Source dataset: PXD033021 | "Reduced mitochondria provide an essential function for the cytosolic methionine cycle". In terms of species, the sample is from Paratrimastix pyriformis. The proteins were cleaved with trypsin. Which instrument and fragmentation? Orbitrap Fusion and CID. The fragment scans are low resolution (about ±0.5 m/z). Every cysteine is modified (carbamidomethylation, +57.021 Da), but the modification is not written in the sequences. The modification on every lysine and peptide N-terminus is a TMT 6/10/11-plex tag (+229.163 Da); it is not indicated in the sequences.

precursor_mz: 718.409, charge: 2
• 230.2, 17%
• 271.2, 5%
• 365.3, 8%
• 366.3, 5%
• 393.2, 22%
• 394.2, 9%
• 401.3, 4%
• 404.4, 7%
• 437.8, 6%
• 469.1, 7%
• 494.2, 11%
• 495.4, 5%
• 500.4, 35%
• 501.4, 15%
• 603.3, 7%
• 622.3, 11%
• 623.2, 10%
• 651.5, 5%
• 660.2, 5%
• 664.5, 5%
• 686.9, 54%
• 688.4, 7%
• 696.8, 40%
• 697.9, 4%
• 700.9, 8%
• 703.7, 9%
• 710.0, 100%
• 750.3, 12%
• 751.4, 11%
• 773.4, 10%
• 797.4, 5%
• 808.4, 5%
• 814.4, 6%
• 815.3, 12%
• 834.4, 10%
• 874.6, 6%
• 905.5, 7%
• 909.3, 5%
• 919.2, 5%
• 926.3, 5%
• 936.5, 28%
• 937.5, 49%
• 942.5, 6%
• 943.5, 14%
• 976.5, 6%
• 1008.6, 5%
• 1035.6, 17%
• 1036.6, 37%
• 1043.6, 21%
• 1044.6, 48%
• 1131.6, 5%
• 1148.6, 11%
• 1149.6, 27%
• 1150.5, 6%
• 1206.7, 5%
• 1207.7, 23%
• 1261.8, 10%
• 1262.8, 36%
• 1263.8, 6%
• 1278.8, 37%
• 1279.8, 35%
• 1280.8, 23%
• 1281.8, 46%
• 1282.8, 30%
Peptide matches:
1. YTQQGEVILR | 99%
Chemical formula: C61[13C]4H107N16[15N]O19
Calculated monoisotopic mass: 1434.8034 Da
Explained intensity: 22%
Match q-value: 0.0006
Protein match: PH domain-containing protein (PAPYR_9573, A0ABQ8UC73)
Protein's organism: Paratrimastix pyriformis
Measured neutral mass: 1434.803 Da
Residues the ladder does not order: G5-E6
Identified fragments: 500.4 = y4, 936.5 = b6, 393.2 = b1, 1043.6 = y9, 1035.6 = b7, 501.4 = y4 isotope, 750.3 = b4, 1148.6 = b8, 622.3 = b3, 494.2 = b2, 1261.8 = b9, 365.3 = a1, 942.5 = y8, 814.4 = y7, 271.2 = y2-NH3, 1131.6 = b8-NH3, 797.4 = y7-NH3, 401.3 = y3